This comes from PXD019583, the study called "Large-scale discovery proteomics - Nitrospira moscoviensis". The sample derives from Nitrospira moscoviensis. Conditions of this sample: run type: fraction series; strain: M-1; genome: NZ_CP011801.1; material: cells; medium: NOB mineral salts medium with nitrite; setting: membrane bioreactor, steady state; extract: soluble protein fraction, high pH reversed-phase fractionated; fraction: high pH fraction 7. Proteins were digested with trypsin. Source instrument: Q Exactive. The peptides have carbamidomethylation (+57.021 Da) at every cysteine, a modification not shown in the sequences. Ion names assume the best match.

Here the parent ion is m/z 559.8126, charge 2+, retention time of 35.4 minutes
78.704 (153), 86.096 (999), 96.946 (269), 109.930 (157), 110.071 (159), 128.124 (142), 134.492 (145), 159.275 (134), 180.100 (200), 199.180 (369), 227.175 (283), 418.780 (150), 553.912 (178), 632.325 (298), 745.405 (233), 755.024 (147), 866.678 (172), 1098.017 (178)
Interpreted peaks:
632.325,y8
227.175,b2 +IL
199.180,a2
86.096,immonium L/I
Top candidate: ILM(+15.99)IAGTAGAGK
Reliability: 0.60
Alternatives: n/a
Measured neutral mass: 1117.611 Da